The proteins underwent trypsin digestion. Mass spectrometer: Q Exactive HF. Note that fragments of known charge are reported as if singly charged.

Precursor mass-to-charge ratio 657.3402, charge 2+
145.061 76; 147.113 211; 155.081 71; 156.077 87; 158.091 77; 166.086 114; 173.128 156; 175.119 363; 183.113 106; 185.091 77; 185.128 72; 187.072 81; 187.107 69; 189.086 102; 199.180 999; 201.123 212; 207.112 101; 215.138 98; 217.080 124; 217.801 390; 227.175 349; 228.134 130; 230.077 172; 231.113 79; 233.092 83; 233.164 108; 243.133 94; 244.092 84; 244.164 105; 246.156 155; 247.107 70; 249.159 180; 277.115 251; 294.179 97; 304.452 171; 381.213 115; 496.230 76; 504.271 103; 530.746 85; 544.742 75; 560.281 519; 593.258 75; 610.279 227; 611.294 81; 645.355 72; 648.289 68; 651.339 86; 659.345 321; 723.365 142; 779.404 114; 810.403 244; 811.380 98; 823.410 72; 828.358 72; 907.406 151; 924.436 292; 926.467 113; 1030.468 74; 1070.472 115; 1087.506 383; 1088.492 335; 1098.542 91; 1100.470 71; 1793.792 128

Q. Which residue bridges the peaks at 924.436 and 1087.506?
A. The interval measures 163.070 and matches tyrosine (Y), residue mass 163.063.

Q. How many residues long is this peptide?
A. It contains 11 residues.

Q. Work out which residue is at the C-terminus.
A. K = lysine.

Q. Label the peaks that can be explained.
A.
  147.113 y1 +K
  294.179 y2 +F
  381.213 y3 +S
  496.230 y4 +D
  610.279 y5 +N
  723.365 y6 +L
  810.403 y7 +S
  924.436 y8 +N
  1087.506 y9 +Y
  227.175 b2 +IL
  593.258 y5-NH3
  907.406 y8-NH3
  1070.472 y9-NH3
  199.180 a2

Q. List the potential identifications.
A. ILYNSLNDSFK (confident, 99%)

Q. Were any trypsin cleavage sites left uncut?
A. It has none.

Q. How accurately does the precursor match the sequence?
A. The calculated m/z equals 657.3404; accordingly, the error equals -0.4 ppm.